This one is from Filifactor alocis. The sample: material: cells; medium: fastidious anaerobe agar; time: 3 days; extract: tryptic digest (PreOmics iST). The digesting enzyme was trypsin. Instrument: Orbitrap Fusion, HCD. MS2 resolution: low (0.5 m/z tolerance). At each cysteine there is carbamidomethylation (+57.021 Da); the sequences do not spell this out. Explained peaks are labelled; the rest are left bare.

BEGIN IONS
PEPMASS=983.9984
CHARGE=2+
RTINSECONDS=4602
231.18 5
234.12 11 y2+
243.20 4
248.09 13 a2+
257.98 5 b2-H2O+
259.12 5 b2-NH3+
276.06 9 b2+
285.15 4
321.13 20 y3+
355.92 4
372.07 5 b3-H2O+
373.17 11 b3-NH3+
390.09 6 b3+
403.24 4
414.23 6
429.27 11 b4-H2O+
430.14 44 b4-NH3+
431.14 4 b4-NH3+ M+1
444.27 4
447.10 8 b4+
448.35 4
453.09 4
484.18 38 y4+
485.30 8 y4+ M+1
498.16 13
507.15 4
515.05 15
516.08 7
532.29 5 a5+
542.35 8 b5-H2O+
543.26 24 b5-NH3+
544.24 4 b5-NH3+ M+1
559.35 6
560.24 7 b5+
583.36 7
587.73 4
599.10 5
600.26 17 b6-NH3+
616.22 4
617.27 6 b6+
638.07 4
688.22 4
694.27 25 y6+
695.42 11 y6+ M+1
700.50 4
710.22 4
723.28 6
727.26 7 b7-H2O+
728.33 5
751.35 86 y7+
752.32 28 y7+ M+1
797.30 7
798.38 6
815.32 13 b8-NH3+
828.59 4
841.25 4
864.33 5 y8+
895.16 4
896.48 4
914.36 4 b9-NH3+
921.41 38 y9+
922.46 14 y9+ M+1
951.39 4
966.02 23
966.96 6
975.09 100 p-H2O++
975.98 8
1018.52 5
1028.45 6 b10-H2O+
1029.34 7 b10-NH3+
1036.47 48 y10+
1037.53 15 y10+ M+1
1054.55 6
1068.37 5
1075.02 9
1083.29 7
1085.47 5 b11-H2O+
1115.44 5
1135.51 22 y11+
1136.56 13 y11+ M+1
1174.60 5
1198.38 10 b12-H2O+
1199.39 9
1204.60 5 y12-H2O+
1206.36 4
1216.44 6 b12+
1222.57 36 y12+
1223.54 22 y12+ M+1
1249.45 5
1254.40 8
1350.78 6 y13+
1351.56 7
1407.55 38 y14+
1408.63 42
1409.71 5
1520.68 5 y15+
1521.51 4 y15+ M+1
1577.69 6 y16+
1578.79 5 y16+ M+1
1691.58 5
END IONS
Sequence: QFNGLGQSVDGIGPIYSSK
Reliability: 99%
Modified residues: none
Elemental formula: C87H135N23O29
Precursor mass error: +1.3 ppm
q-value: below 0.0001
Species: Filifactor alocis
Observed mass: 1965.982 Da